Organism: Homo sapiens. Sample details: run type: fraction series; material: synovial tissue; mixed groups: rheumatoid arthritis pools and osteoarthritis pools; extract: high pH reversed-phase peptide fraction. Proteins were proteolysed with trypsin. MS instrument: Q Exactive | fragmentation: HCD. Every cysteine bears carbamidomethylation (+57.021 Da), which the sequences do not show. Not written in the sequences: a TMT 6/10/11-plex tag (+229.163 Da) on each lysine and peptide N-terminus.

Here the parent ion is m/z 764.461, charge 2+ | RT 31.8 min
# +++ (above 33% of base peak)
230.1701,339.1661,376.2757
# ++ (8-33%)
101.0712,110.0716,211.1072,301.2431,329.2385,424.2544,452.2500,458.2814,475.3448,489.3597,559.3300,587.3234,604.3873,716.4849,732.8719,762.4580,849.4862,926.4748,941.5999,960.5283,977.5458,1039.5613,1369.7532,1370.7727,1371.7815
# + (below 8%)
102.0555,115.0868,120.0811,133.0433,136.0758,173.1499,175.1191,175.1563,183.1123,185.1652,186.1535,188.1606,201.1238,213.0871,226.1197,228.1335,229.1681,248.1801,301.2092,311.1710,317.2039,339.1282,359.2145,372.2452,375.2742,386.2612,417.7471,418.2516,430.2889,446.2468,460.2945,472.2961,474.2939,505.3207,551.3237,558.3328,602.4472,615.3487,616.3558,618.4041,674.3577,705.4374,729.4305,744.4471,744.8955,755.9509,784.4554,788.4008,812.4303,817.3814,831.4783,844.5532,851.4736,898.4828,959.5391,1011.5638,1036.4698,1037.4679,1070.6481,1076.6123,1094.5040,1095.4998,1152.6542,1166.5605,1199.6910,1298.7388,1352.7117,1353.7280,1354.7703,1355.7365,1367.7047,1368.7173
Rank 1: VEEPQNLIK (confidence 99%)
Formula: C63[13C]8H120N14[15N]2O20 | Protein match: Albumin (ALB, P02768) | Measured neutral mass: 1526.907 Da | Cleavage: one end was not made by the enzyme | Order not fixed by the main ion series: none
Fragment assignments:
* 376.28 = y1
* 489.36 = y2
* 602.45 = y3
* 716.48 = y4
* 844.55 = y5
* 941.60 = y6
* 1070.65 = y7
* 1199.69 = y8
* 329.24 = b1
* 458.28 = b2
* 587.32 = b3
* 812.43 = b5
* 926.47 = b6
* 1039.56 = b7
* 1152.65 = b8
* 301.24 = a1
* 430.29 = a2
* 559.33 = a3
* 898.48 = a6
* 1011.56 = a7
* 755.95 = prec-NH3^2+
* 101.07 = imm. Q
* 102.06 = imm. E
* 230.17 = intact tag